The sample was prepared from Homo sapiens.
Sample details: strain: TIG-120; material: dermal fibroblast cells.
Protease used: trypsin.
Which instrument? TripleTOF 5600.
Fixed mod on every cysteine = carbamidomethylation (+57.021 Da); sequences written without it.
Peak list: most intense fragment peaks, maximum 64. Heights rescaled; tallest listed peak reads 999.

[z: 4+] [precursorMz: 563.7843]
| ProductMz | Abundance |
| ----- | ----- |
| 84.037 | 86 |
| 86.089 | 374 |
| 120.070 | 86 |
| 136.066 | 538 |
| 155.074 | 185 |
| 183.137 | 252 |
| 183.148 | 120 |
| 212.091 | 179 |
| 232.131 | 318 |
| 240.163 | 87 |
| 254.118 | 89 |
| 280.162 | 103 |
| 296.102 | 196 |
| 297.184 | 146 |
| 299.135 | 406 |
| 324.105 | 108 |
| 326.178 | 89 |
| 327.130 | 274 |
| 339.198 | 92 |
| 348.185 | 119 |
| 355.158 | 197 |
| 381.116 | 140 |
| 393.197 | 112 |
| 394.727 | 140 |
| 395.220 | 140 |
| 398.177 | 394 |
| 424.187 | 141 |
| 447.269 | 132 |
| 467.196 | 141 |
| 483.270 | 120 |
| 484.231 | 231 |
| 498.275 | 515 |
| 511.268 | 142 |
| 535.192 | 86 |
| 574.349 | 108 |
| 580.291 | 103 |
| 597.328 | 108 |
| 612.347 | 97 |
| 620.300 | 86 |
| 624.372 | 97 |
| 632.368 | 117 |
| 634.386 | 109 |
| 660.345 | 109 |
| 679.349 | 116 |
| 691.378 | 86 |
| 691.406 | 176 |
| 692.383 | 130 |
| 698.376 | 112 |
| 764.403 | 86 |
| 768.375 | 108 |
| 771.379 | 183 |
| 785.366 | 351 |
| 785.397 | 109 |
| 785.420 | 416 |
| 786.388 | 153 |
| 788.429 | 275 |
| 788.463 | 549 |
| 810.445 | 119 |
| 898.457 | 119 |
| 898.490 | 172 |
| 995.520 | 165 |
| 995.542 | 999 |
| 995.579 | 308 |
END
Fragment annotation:
484.231 → y4
698.376 → y6 +TL
785.397 → y7 +S
393.197 → y7²⁺
898.490 → y8 +I
995.520 → y9 +P
498.275 → y9²⁺
660.345 → y13²⁺
327.130 → b2 +YY
398.177 → b3 +A
511.268 → b4 +L
467.196 → y4-NH3
580.291 → y5-NH3
768.375 → y7-NH3
299.135 → a2
Best match: YYALVCYGPGIPISTLHDGR
Confidence: 0.90
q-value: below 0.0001
Protein match: Prolyl endopeptidase FAP (FAP, Q12884)
Location: 461-480
Protein's organism: Homo sapiens
Observed mass: 2251.108 Da